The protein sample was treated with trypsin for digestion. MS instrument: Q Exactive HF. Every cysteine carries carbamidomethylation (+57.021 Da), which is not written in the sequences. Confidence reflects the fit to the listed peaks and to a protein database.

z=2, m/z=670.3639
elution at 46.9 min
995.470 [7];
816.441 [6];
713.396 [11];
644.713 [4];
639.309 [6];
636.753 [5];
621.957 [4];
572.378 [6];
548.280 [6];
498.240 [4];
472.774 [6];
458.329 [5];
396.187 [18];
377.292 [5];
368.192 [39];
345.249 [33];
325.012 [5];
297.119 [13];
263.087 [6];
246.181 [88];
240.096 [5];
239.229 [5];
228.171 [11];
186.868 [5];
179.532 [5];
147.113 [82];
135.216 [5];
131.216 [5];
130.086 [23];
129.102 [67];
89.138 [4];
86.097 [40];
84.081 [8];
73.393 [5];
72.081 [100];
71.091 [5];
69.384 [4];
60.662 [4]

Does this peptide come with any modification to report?
Modified: yes (cyclisation to pyroglutamate on the N-terminus).

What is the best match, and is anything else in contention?
- (pyro)-QQGVKDENIVVK [almost certain, 99%]

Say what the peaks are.
V immonium: 72.081
K-NH3 immonium: 84.081
L/I immonium: 86.097
y1-H2O: 129.102
y1-NH3: 130.086
y1: 147.113
y2-H2O: 228.171
b2: 240.096
y2: 246.181
b3: 297.119
y3: 345.249
a4: 368.192
b4: 396.187
y4: 458.329
y8²⁺: 472.774
b9²⁺: 498.240
y5: 572.378
b6: 639.309
y7: 816.441
b9: 995.470

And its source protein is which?
6,7-dimethyl-8-ribityllumazine synthase (CNAG_05712, J9VTV6), residues 48 to 59.